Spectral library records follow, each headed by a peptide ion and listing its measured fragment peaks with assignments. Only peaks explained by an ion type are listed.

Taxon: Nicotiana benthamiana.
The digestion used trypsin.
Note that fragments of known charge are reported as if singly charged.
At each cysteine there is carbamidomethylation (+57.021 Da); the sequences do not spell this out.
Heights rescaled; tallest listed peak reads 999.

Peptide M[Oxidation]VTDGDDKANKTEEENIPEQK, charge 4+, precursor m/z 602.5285
101.071,29 = immonium Q
102.055,61 = immonium E
129.102,184 = y1-18
130.086,43 = y1-17
147.113,84 = y1
173.128,16 = VT-28 internal
183.113,22 = b2-64
189.087,20 = TD-28 internal
199.108,15 = PE-28 internal
201.124,23 = VT internal
217.082,31 = TD internal
219.116,390 = a2
227.102,66 = PE internal
228.135,14 = NI internal
244.129,31 = DK internal
247.111,94 = b2
257.160,41 = y2-18
258.145,89 = y2-17
275.171,107 = y2
348.159,31 = b3
355.161,77 = PEQ internal
357.176,19 = ENI internal
373.172,16 = VTDG internal
386.203,18 = y3-18
404.215,22 = y3
483.258,17 = y4-18
484.242,22 = y4-17
501.267,999 = y4
571.237,54 = b6-64
614.351,62 = y5
635.237,15 = b6
686.268,16 = b7-64
687.323,36 = y18(3+)
728.393,59 = y6
729.859,28 = y12(2+)
888.382,15 = b16-18(2+)
986.480,35 = y8
1115.525,25 = y9
1216.575,13 = y10
1486.661,25 = b14-64
1529.752,85 = y13
1615.709,42 = b15-64
1729.750,261 = b16-64
1772.867,136 = y15
1776.735,25 = b16-17
1793.752,78 = b16
1944.915,136 = y17
2041.928,22 = y18-18
2059.943,22 = y18
2143.979,155 = y19-17
2160.988,562 = y19
2260.061,77 = y20
Estimated confidence: 0.99

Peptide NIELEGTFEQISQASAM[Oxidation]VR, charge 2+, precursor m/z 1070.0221
102.055,50 = immonium E
120.081,19 = immonium F
175.119,138 = y1
200.139,425 = a2
215.139,25 = IE-28 internal
225.123,41 = IE-18 internal
228.134,620 = b2
243.134,82 = IE internal
274.187,76 = y2
277.118,23 = FE internal
339.166,40 = b3-18
340.149,63 = b3-17
354.166,54 = ELE-18 internal
356.218,20 = IEL internal
357.177,776 = b3
372.177,94 = ELE internal
405.177,26 = FEQ internal
421.222,109 = y3
428.260,25 = y4-64
453.234,22 = b4-17
470.261,272 = b4
492.259,153 = y4
515.294,62 = y5-64
571.308,63 = a5
579.291,329 = y5
582.275,25 = b5-17
586.331,76 = y6-64
599.303,223 = b5
650.328,331 = y6
656.324,43 = b6
714.392,43 = y7-64
739.358,113 = b7-18
757.373,98 = b7
778.388,198 = y7
801.421,207 = y8-64
848.394,29 = y8-17
865.418,999 = y8
886.425,116 = b8-18
904.440,46 = b8
914.503,102 = y9-64
978.502,413 = y9
1015.467,53 = b9-18
1033.482,74 = b9
1042.562,123 = y10-64
1061.517,64 = precursor-17(2+)
1089.539,21 = y10-17
1106.560,416 = y10
1161.547,79 = b10
1171.605,167 = y11-64
1218.579,39 = y11-17
1235.602,532 = y11
1256.608,54 = b11-18
1274.628,77 = b11
1318.675,195 = y12-64
1382.672,556 = y12
1419.718,76 = y13-64
1476.743,298 = y14-64
1483.717,229 = y13
1522.743,29 = y14-18
1523.726,44 = y14-17
1540.741,744 = y14
1605.783,153 = y15-64
1651.781,28 = y15-18
1652.775,41 = y15-18+i
1669.785,365 = y15
1718.874,51 = y16-64
1782.864,223 = y16
1911.912,66 = y17
Estimated confidence: 0.99

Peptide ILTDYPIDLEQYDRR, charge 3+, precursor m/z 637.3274
102.055,17 = immonium E
136.076,56 = immonium Y
166.114,15 = y2(2+)
175.119,41 = y1
183.149,20 = PI-28 internal
197.128,58 = LT-18 internal
199.180,263 = a2
211.143,14 = PI internal
215.139,14 = LT internal
217.082,20 = TD internal
227.175,102 = b2
233.129,15 = YP-28 internal
261.123,17 = YP internal
326.170,16 = PID internal
331.220,71 = y2
979.495,170 = y7
1094.528,14 = y8
1287.634,51 = y10-17
1304.658,316 = y10
1450.704,28 = y11-17
1467.721,505 = y11
1565.723,13 = y12-17
1582.748,146 = y12
1665.784,36 = y13-18
1683.795,999 = y13
1778.868,103 = y14-18
1796.878,264 = y14
Estimated confidence: 0.99

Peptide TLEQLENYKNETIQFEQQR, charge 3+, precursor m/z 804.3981
101.071,83 = immonium Q
102.055,38 = immonium E
120.081,26 = immonium F
136.076,26 = immonium Y
175.119,65 = y1
187.144,999 = a2
197.128,31 = b2-18
215.139,396 = b2
230.113,20 = EQ-28 internal
240.098,77 = EQ-18 internal
242.150,43 = QL internal
243.133,29 = LE internal
244.093,41 = EN internal
258.108,123 = EQ internal
292.166,29 = YK internal
303.177,53 = y2
326.170,24 = b3-18
327.129,24 = NET-18 internal
344.181,119 = b3
345.140,28 = NET internal
353.179,50 = LEQ-18 internal
357.177,19 = LEN internal
371.192,71 = LEQ internal
431.236,124 = y3
472.239,103 = b4
520.244,21 = LENY internal
560.278,218 = y4
567.314,19 = b5-18
585.322,60 = b5
690.321,23 = y5-17
707.347,527 = y5
817.396,146 = y6-18
818.379,102 = y6-17
835.405,690 = y6
948.489,288 = y7
974.453,41 = b8-17
991.474,87 = b8
1025.505,36 = y16-18(2+)
1049.536,214 = y8
1178.579,107 = y9
1233.607,30 = b10
1275.599,37 = y10-17
1292.621,278 = y10
1344.644,22 = b11-18
1362.654,87 = b11
1403.692,29 = y11-17
1420.718,195 = y11
1445.686,115 = b12-18
1463.707,43 = b12
1583.779,127 = y12
1680.797,50 = y13-17
1697.823,190 = y13
1808.848,189 = y14-18
1826.865,405 = y14
1922.923,98 = y15-17
1939.949,430 = y15
2050.000,28 = y16-18
2050.986,339 = y16-17
2068.006,299 = y16
2179.032,381 = y17-18
2197.049,868 = y17
Estimated confidence: 0.99